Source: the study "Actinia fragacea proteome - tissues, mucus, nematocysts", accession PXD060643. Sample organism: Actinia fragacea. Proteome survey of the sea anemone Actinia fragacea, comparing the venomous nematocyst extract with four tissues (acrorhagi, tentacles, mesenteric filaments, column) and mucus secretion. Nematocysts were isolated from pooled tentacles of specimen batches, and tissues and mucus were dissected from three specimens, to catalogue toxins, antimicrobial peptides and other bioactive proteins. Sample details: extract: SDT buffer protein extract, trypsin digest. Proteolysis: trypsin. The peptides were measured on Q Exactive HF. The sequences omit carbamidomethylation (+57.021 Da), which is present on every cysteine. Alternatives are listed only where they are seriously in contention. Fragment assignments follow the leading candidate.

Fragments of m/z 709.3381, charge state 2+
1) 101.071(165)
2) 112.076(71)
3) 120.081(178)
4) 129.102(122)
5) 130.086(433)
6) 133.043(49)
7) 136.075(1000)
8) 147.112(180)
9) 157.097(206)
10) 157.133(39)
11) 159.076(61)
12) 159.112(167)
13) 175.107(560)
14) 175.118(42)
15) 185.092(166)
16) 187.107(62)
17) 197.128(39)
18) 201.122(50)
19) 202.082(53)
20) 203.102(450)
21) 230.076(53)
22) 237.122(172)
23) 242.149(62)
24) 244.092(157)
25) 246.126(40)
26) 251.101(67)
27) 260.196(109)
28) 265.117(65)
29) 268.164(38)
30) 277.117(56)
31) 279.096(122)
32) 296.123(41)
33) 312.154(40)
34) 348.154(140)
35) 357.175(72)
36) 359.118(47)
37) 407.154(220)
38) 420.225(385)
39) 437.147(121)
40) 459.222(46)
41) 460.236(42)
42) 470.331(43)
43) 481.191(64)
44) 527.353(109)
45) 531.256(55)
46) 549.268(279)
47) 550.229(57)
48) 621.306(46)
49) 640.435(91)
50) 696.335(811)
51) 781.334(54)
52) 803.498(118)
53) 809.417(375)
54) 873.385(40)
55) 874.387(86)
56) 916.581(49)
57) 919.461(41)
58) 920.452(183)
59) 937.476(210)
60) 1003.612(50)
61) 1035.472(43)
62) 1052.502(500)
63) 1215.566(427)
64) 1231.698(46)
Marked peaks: 147.112 y1 +K, 260.196 y2 +L, 420.225 y3 +C, 549.268 y4 +E, 696.335 y5 +F, 809.417 y6 +I, 937.476 y7 +Q, 1052.502 y8 +D, 1215.566 y9 +Y, 203.102 b2 +TT, 481.191 b4 +YD, 129.102 y1-H2O, 130.086 y1-NH3, 531.256 y4-H2O, 919.461 y7-H2O, 920.452 y7-NH3, 460.236 y7-H2O^2, 1035.472 y8-NH3, 185.092 b2-H2O, 348.154 b3-H2O, 175.107 a2, 237.122 internal-TY-CO, 242.149 internal-QI, 244.092 internal-DQ, 251.101 internal-YD-CO, 265.117 internal-TY, 277.117 internal-FE, 279.096 internal-YD, 357.175 internal-DQI, 407.154 internal-YDQ, 437.147 internal-FEC, 550.229 internal-IFEC, 101.071 immonium Q, 120.081 immonium F, 133.043 immonium C(cam), 136.075 immonium Y
Candidate: TTYDQIFECLK
ID confidence: 99%
Next best: none
Modified residues: only the fixed ones; Monoisotopic mass: 1416.6595 Da; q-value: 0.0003; Measured neutral mass: 1416.662 Da